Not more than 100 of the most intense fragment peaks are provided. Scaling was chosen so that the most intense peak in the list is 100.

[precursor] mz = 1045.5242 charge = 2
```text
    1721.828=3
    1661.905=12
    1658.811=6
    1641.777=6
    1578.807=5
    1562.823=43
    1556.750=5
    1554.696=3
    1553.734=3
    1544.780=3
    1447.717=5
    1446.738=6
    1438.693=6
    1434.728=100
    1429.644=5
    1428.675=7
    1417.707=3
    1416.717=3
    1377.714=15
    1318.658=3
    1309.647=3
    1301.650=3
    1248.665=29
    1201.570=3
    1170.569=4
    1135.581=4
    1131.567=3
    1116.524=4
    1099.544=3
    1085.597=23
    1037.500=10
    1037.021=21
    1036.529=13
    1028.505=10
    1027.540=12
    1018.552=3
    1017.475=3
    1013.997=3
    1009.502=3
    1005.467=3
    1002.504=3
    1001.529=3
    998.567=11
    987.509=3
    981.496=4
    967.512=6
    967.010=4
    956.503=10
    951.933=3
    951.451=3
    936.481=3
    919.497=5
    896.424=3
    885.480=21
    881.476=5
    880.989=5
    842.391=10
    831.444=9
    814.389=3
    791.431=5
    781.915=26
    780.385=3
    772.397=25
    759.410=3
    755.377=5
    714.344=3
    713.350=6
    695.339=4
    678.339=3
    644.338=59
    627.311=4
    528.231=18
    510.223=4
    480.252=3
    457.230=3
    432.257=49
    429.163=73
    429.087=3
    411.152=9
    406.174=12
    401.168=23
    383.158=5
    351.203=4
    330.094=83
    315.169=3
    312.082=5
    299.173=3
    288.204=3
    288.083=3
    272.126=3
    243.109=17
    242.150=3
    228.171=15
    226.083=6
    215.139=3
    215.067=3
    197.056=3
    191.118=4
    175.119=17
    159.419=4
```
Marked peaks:
- y1, 175.119
- y2, 288.204
- y4, 432.257
- y6, 644.338
- y7, 772.397
- y8, 885.480
- y9, 998.567
- y10, 1085.597
- y11, 1248.665
- y12, 1377.714
- y13, 1434.728
- y14, 1562.823
- y14++, 781.915
- y15, 1661.905
- y15++, 831.444
- y16++, 880.989
- y18++, 967.010
- b2, 215.067
- b3, 330.094
- b4, 429.163
- b5, 528.231
- b7, 713.350
- b8, 842.391
- b12, 1318.658
- b15, 1658.811
- y6-NH3, 627.311
- y7-NH3, 755.377
- y13-H2O, 1416.717
- y13-NH3, 1417.707
- b2-H2O, 197.056
- b3-H2O, 312.082
- b4-H2O, 411.152
- b5-H2O, 510.223
- b7-H2O, 695.339
- b15-NH3, 1641.777
- a4, 401.168
- precursor-H2O++, 1036.529
- precursor-NH3++, 1037.021
- int VK, 228.171
- int LQ, 242.150
- int GDV, 272.126
- int KGE, 315.169
- y18++ isotope, 967.512
Candidate sequences:
1. (+42.01)-DGDVVKGEYSLLQPDGSIR - 0.80
Neutral mass: 2089.034 Da

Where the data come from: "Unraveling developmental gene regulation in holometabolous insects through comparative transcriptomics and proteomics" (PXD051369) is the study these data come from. The sample originates from Bombyx mori. The sample: material: whole animal; time: pupa, day 3 post-pupation; stage: pupa. The peptides come from proteins digested with trypsin. Instrument and fragmentation method: Orbitrap Exploris 480, HCD.